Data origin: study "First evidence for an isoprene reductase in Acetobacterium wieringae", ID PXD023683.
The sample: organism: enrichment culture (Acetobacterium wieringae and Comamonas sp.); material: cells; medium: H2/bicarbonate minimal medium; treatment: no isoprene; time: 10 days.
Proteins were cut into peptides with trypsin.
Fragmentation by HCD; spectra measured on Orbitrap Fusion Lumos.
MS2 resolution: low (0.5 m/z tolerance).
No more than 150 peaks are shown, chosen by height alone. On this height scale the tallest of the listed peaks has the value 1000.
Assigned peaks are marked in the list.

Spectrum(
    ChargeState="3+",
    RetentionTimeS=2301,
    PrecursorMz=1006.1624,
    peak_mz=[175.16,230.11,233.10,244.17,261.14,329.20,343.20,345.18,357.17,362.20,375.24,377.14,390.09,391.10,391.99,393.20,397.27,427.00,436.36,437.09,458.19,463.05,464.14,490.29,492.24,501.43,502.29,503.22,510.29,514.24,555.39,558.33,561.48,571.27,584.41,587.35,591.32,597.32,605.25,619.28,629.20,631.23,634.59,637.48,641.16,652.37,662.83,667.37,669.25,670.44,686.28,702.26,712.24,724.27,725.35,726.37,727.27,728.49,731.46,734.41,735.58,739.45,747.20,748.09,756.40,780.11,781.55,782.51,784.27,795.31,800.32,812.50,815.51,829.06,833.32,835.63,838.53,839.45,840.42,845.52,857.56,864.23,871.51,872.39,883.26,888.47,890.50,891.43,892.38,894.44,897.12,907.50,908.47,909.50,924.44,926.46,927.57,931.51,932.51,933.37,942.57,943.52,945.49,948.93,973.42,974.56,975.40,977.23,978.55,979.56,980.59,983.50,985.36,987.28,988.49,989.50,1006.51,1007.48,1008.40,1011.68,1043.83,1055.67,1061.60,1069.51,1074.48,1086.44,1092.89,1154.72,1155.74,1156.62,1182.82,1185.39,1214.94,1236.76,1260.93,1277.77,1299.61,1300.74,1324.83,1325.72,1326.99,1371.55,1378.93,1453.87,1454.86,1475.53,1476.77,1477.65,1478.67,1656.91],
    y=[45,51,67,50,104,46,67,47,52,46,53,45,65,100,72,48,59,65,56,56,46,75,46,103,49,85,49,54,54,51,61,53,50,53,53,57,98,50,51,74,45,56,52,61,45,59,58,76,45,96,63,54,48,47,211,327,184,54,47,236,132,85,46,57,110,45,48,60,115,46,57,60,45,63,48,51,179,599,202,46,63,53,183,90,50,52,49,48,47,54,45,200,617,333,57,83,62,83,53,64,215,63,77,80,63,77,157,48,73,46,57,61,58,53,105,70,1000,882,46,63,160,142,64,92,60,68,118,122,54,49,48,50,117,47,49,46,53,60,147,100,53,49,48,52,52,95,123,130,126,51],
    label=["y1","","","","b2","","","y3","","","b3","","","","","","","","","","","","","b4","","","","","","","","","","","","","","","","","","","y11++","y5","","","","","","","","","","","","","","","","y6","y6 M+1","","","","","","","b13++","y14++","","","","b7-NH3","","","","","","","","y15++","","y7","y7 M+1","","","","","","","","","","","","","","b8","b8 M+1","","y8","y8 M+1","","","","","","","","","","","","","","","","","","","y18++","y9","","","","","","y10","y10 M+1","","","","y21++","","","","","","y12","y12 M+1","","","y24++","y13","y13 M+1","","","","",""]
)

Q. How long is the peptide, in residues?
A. It contains 26 residues.

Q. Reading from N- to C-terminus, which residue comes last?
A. R, that is, arginine.

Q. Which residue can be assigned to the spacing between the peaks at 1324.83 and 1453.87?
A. Observed 129.04, residue mass 129.04, matched to glutamate (E).

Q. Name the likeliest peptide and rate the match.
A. FINDVENVENEM(ox)LEGIVLAHPEYVAR - 99%

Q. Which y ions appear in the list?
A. y1, y3, y5, y6, y7, y8, y9, y10, y11, y12, y13, y14, y15, y18, y21 and y24.

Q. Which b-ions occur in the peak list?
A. b2, b3, b4, b8 and b13.

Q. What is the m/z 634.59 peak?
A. m/z 634.59, ion y11++, the last 11 residues (IVLAHPEYVAR), charge 2+.

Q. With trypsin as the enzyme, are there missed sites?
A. Missed cleavages: none.